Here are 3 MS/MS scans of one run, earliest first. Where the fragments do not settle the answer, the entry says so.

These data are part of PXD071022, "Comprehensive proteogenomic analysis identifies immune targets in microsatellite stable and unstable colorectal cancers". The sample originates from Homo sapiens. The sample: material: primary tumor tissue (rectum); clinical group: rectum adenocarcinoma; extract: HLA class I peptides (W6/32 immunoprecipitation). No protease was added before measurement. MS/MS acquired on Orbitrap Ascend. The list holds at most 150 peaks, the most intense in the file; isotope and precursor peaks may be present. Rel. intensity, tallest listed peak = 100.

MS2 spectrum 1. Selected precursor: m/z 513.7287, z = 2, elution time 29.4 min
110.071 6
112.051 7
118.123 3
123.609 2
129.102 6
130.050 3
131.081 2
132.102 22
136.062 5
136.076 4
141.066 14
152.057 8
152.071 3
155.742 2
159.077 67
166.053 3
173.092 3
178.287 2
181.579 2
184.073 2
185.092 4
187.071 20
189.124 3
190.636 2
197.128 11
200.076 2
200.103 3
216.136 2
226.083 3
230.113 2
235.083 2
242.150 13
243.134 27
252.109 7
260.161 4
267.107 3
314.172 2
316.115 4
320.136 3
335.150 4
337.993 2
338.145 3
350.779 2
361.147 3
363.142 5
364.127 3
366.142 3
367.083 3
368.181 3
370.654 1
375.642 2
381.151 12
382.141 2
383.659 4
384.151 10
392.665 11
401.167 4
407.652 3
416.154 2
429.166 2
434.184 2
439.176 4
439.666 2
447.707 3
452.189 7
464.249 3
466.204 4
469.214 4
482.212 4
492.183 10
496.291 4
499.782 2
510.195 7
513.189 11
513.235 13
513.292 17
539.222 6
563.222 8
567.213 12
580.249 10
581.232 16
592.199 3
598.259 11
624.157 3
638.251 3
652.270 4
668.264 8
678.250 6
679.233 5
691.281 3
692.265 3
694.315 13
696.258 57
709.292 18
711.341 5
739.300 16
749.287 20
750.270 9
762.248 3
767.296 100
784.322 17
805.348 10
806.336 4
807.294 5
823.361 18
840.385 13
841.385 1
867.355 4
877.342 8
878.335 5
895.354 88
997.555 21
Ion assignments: 110.07 [imm(H)] | 132.10 [y1] | 159.08 [a2] | 187.07 [b2] | 200.10 [internal AQ] | 242.15 [y2-18] | 243.13 [y2-17] | 252.11 [internal NH] | 260.16 [y2] | 267.11 [internal HE] | 314.17 [y3-17] | 316.12 [b3] | 320.14 [internal HEA-18] | 338.15 [internal HEA] | 363.14 [internal ENH-18] | 375.64 [b7-17^2+] | 381.15 [internal ENH] | 384.15 [b7^2+] | 439.18 [b8-18^2+] | 439.67 [b8-17^2+] | 452.19 [internal AENH] | 466.20 [internal HEAQ] | 510.20 [internal ENHE] | 539.22 [a5] | 567.21 [b5] | 668.26 [a6] | 678.25 [b6-18] | 679.23 [b6-17] | 694.32 [y6-17] | 696.26 [b6] | 711.34 [y6] | 739.30 [a7] | 749.29 [b7-18] | 750.27 [b7-17] | 767.30 [b7] | 823.36 [y7-17] | 840.39 [y7] | 841.39 [y7 M+1] | 867.36 [a8] | 877.34 [b8-18] | 878.34 [b8-17] | 895.35 [b8]
Peptide call: DAENHEAQL, probability 0.99
Modifications: none
Calculated monoisotopic mass: 1025.4414 Da
Error: +1.4 ppm
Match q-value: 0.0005
Protein match: Nuclear migration protein nudC (NUDC, Q9Y266)

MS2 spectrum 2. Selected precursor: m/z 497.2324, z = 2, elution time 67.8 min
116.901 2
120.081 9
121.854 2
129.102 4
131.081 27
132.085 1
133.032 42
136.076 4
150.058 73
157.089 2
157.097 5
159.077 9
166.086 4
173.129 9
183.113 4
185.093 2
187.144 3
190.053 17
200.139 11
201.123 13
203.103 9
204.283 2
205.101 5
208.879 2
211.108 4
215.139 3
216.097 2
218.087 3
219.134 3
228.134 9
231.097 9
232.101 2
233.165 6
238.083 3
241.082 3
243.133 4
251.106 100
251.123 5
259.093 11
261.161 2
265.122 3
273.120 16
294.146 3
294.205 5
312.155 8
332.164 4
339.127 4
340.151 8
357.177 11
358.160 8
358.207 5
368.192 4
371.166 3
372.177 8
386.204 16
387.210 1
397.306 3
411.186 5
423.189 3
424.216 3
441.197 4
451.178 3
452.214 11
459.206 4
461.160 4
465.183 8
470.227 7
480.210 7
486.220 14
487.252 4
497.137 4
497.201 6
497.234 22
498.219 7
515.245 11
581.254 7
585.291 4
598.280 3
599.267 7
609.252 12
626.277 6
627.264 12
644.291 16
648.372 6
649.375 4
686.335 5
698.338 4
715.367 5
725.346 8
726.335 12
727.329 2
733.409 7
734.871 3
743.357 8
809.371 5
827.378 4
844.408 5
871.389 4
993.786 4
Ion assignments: 131.08 [a2] | 132.09 [a2 M+1] | 150.06 [y1] | 159.08 [b2] | 173.13 [internal VT-28] | 183.11 [internal VT-18] | 200.14 [internal NL-28] | 201.12 [internal VT] | 215.14 [internal LE-28] | 228.13 [internal NL] | 231.10 [internal EE-28] | 232.10 [internal EE-28 M+1] | 241.08 [internal EE-18] | 243.13 [internal LE] | 251.11 [y2] | 259.09 [internal EE] | 273.12 [b3] | 332.16 [y3-18] | 340.15 [internal EEV-18] | 357.18 [internal NLE] | 358.16 [internal EEV] | 358.21 [a4] | 368.19 [b4-18] | 372.18 [internal LEE] | 386.20 [b4] | 387.21 [b4 M+1] | 459.21 [internal EEVT] | 486.22 [internal NLEE] | 487.25 [a5] | 497.23 [p^2+] | 515.25 [b5] | 626.28 [b6-18] | 627.26 [b6-17] | 644.29 [b6] | 715.37 [a7] | 725.35 [b7-18] | 726.34 [b7-17] | 743.36 [b7] | 827.38 [b8-17] | 844.41 [b8]
Peptide call: SANLEEVTM, probability 0.99
Modifications: none
Calculated monoisotopic mass: 992.4485 Da
Error: +1.8 ppm
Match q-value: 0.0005
Protein match: Protein DEK (DEK, P35659)

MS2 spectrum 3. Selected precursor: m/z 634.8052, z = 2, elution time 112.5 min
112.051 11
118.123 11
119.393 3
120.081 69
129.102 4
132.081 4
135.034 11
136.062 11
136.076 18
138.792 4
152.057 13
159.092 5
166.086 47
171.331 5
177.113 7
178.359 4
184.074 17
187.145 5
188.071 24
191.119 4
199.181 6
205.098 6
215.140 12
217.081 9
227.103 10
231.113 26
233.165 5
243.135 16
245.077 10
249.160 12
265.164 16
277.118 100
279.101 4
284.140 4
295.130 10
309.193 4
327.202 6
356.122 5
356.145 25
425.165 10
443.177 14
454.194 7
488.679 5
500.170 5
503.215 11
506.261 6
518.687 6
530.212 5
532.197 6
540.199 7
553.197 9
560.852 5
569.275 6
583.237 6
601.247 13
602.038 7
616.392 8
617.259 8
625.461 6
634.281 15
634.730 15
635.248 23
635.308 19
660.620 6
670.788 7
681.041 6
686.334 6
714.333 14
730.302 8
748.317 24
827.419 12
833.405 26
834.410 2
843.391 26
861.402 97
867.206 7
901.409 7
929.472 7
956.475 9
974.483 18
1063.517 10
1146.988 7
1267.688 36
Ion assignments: 120.08 [imm(F)] | 166.09 [y1] | 227.10 [b2] | 277.12 [y2-18] | 295.13 [y2] | 356.15 [b3] | 425.17 [b4-18] | 443.18 [b4] | 530.21 [b5] | 583.24 [b6-18] | 601.25 [b6] | 686.33 [a7] | 714.33 [b7] | 827.42 [b8] | 956.48 [b9-18] | 974.48 [b9]
Peptide call: PEESSALIFEF, probability 0.65; else FPEESSALIEF, probability 0.05; else other, probability 0.30